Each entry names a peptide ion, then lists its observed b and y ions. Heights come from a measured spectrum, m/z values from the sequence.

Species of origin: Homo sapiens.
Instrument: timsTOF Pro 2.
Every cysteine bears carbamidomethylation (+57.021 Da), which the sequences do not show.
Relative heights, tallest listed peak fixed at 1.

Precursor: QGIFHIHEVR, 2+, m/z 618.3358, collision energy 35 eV
403.2299,1.000 "y3"
540.2889,0.797 "y4"
653.3729,0.545 "y5"
790.4318,0.496 "y6"
937.5002,0.805 "y7"

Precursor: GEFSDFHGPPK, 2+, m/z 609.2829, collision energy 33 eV
341.2183,0.833 "y3"
398.2398,0.759 "y4"
535.2987,0.648 "y5"
682.3671,0.907 "y6"
797.3940,0.287 "y7"
884.4261,0.750 "y8"
974.4003,0.898 "b9"
1031.4945,1.000 "y9"
1071.4530,0.454 "b10"

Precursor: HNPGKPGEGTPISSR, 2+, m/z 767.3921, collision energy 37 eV
688.3525,0.785 "b7"
717.3890,1.000 "y7"
874.4166,0.937 "b9"
1000.5058,0.519 "y10"
1282.6750,0.392 "y13"

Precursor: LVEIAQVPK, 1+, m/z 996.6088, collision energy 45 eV
526.3235,0.354 "b5"
542.3297,0.719 "y5"
654.3821,0.792 "b6"
655.4138,0.573 "y6"
753.4505,1.000 "b7"
784.4564,0.792 "y7"

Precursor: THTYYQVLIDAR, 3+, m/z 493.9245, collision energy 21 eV
333.6477,0.500 "b5^2"
361.1830,0.460 "y3"
447.2112,0.557 "b7^2"
474.2671,0.834 "y4"
503.2249,0.383 "b4"
587.3511,0.919 "y5"
666.2882,0.331 "b5"
686.4196,1.000 "y6"
794.3468,0.593 "b6"
893.4152,0.383 "b7"

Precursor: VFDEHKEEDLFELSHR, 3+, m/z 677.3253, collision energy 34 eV
394.7061,0.469 "y6^2"
399.2099,0.409 "y3"
491.2137,0.535 "b4"
512.2939,0.259 "y4"
565.2435,0.832 "b9^2"
621.7855,0.455 "b10^2"
628.2725,0.164 "b5"
641.3365,0.752 "y5"
695.3197,0.608 "b11^2"
701.8517,0.748 "y11^2"
759.8410,0.469 "b12^2"
770.3812,0.623 "y12^2"
788.4050,1.000 "y6"
834.9025,0.315 "y13^2"
892.4159,0.497 "y14^2"
901.4890,0.185 "y7"
965.9501,0.626 "y15^2"
1014.4527,0.206 "b8"
1016.5160,0.175 "y8"
1129.4796,0.203 "b9"
1145.5586,0.031 "y9"
1242.5637,0.175 "b10"
1274.6012,0.189 "y10"

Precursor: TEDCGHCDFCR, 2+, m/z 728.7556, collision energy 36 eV
482.2180,0.648 "y3"
563.1766,0.743 "b5"
597.2449,0.169 "y4"
700.2355,0.939 "b6"
757.2756,1.000 "y5"
894.3345,0.662 "y6"
1111.3866,0.628 "y8"
1226.4136,0.561 "y9"

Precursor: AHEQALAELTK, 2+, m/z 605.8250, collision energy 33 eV
338.1459,0.823 "b3"
361.2445,1.000 "y3"
466.2045,0.427 "b4"
490.2871,0.646 "y4"
537.2416,0.360 "b5"
561.3243,0.549 "y5"
650.3256,0.408 "b6"
674.4083,0.530 "y6"
721.3628,0.390 "b7"
745.4454,0.689 "y7"
850.4053,0.622 "b8"
873.5040,0.256 "y8"
1002.5466,0.951 "y9"
1064.5371,0.402 "b10"

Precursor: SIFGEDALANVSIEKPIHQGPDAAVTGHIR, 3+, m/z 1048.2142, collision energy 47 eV
534.2559,0.617 "b5"
583.3311,0.797 "y5"
649.2828,0.774 "b6"
720.3199,0.534 "b7"
784.9182,0.677 "y15^2"
824.4737,0.752 "y8"
833.4039,0.812 "b8"
848.9657,1.000 "y16^2"
904.4411,0.331 "b9"
913.4870,0.970 "y17^2"
970.0291,0.436 "y18^2"
1013.5450,0.684 "y19^2"
1018.4840,0.180 "b10"
1054.0446,0.338 "b20^2"
1063.0792,0.602 "y20^2"
1093.5748,0.496 "y11"
1117.5524,0.263 "b11"
1120.1007,0.594 "y21^2"
1155.6193,0.940 "y22^2"
1212.1614,0.662 "y23^2"
1221.6334,0.391 "y12"
1305.1934,0.857 "y25^2"
1471.7596,0.602 "y28^2"
1471.7765,0.068 "y14"

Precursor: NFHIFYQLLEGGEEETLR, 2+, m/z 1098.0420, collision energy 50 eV
399.1775,1.000 "b3"
512.2616,0.447 "b4"
518.2933,0.428 "y4"
647.3359,0.435 "y5"
659.3300,0.559 "b5"
776.3785,0.379 "y6"
822.3933,0.484 "b6"
833.4000,0.683 "y7"
890.4214,0.683 "y8"
950.4519,0.553 "b7"
1019.4640,0.435 "y9"
1063.5360,0.671 "b8"
1132.5481,0.410 "y10"
1245.6321,0.391 "y11"
1305.6626,0.304 "b10"
1362.6841,0.292 "b11"
1373.6907,0.304 "y12"
1683.8224,0.391 "y14"

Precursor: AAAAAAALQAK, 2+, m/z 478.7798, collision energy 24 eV
214.1186,0.333 "b3"
285.1557,0.251 "b4"
346.2085,0.369 "y3"
356.1928,0.855 "b5"
427.2299,0.215 "b6"
459.2926,0.405 "y4"
498.2671,0.127 "b7"
530.3297,0.400 "y5"
601.3668,0.862 "y6"
611.3511,0.258 "b8"
672.4039,1.000 "y7"
743.4410,0.521 "y8"
814.4781,0.853 "y9"
885.5153,0.177 "y10"